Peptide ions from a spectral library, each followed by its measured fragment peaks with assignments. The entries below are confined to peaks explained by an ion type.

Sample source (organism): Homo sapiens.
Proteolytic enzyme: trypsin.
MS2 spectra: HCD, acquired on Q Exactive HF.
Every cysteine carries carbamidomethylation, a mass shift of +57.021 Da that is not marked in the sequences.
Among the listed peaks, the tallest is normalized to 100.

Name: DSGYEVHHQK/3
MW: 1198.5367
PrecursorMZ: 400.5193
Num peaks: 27
101.071 18 immonium Q
101.108 9 immonium K
102.055 31 immonium E
110.072 52 immonium H
129.102 100 y1-H2O
130.087 40 y1-NH3
136.076 58 immonium Y
147.113 59 y1
175.071 57 a2
185.056 16 b2-H2O
203.066 11 b2
257.161 8 y2-H2O
258.145 21 y2-NH3
275.174 7 y2
324.683 11 y5++
366.178 20 internal-EVH
380.200 16 y6-H2O++
389.210 18 y6++
412.230 20 y3
470.737 11 y7++
490.736 8 y8-NH3++
499.247 30 y8++
542.767 8 y9++
549.291 20 y4
631.341 21 y5-NH3
648.357 8 y5
777.401 13 y6
How sure: 99%

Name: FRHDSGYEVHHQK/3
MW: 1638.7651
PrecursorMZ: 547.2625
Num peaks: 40
101.071 8 immonium Q
102.055 27 immonium E
110.072 91 immonium H
112.087 7 immonium R-NH3
120.081 13 immonium F
129.102 98 y1-H2O
130.087 32 y1-NH3
136.076 100 immonium Y
147.113 35 y1
257.161 18 y2-H2O
258.144 23 y2-NH3
275.173 8 y2
278.635 17 b4++
287.149 16 b2-NH3
313.146 7 b5-H2O++
322.150 16 b5++
324.682 11 y5++
341.655 12 b6-H2O++
350.662 16 b6++
380.200 7 y6-H2O++
412.230 38 y3
432.193 12 b7++
496.715 31 b8++
539.246 7 b4-NH3
541.260 13 precursor-H2O+++
541.587 21 precursor-NH3+++
549.285 28 y4
556.261 19 b4
614.778 10 b10++
648.354 15 y5
668.802 10 y11++
700.311 30 b6
747.338 7 b12++
777.395 17 y6
835.387 13 a7
863.377 15 b7
940.466 6 y7
964.424 8 a8
992.429 35 b8
1091.487 20 b9
How sure: 99%

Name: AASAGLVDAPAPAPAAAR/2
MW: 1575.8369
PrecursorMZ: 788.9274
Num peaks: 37
143.082 4 b2
159.077 3 internal-AS
169.097 3 internal-AP
171.113 4 internal-GL
175.119 9 y1
187.108 9 internal-VD-CO
212.103 7 b3-H2O
215.104 8 internal-VD
216.098 4 internal-SAG
230.113 7 b3
240.134 3 internal-APA
242.150 8 internal-AGL
283.139 8 b4-H2O
287.135 4 internal-ASAG
311.172 8 internal-APAA
328.187 3 internal-LVD
329.183 7 internal-SAGL
337.187 3 internal-APAP
340.160 5 b5-H2O
358.172 8 b5
411.232 3 y9++
443.260 11 a6
453.247 10 b6-H2O
471.254 11 b6
485.281 7 y5
552.314 4 b7-H2O
570.322 4 b7
653.371 20 y7
667.344 3 b8-H2O
685.349 4 b8
724.409 5 y8
821.463 100 y9
892.500 34 y10
1007.528 54 y11
1106.594 35 y12
1219.666 5 y13
1276.703 8 y14
How sure: 99%

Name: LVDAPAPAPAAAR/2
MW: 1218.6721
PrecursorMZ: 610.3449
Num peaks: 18
175.119 20 y1
185.165 41 a2
213.160 22 b2
240.134 7 internal-APA
284.124 5 internal-DAP
286.139 5 internal-VDA
327.190 14 y7++
328.187 52 b3
371.229 4 a4
399.224 7 b4
411.236 6 y9++
485.284 13 y5
556.320 3 y6
653.373 46 y7
724.411 13 y8
821.463 100 y9
892.505 11 y10
1007.528 28 y11
How sure: 99%

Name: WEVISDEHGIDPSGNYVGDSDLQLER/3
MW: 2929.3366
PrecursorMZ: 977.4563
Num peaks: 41
102.055 6 immonium E
129.103 9 internal-VG-CO
136.076 30 immonium Y
157.097 4 internal-VG
159.092 24 immonium W
175.120 14 y1
185.092 4 internal-PS
213.087 4 internal-DP
288.134 17 a2
316.128 56 b2
326.174 5 internal-IDP
356.157 7 internal-PSGN
415.197 25 b3
417.247 4 y3
519.217 6 internal-PSGNY
528.285 4 b4
545.303 5 y4
641.299 3 b11++
658.393 13 y5
773.415 4 y6
810.363 10 b15-NH3++
818.867 4 b15++
825.393 5 y15++
860.446 21 y7
900.415 6 b16++
975.472 12 y8
1014.476 4 y9-H2O
1015.456 4 y9-NH3
1032.495 100 y9
1131.564 46 y10
1166.541 9 b10
1202.039 5 y22++
1258.576 7 y23++
1281.576 17 b11
1294.626 8 y11
1308.124 4 y24++
1308.615 8 y24++ isotope
1465.673 7 b13
1636.704 5 b15
1637.706 6 b15 isotope
1649.794 13 y15
How sure: 99%